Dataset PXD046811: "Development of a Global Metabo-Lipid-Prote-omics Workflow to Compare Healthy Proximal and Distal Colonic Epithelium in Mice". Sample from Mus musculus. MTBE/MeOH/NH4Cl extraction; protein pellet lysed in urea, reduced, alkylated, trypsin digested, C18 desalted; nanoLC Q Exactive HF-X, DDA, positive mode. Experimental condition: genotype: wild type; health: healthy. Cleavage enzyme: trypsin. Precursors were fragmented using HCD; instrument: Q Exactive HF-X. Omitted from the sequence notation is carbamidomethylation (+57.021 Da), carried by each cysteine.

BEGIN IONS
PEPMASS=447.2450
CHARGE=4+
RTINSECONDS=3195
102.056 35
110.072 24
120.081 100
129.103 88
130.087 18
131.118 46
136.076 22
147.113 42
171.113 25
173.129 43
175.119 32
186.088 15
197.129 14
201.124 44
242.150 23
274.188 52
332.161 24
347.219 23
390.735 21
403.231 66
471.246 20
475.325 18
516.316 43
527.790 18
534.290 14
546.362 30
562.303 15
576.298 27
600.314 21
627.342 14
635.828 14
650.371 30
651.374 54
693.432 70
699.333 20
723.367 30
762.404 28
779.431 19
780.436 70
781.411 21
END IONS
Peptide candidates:
* LKSKHESMISELEVR [probable, 90%]
Formula: C76H132N22O25S; Explained intensity: 25%; Bonds covered: 6 of 14; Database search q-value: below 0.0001; From protein: Myosin-11 (Myh11, O08638); Protein positions: 1028-1042; Organism: Mus musculus; Order taken from the database: L1-M8, S10-E11
Identified fragments: 102.056 = imm E | 110.072 = imm H | 175.119 = y1 | 274.188 = y2 | 403.231 = y3 | 471.246 = b8 2+ | 516.316 = y4 | 527.790 = b9 2+ | 562.303 = b10-H2O 2+ | 627.342 = y5-H2O | 635.828 = b11 2+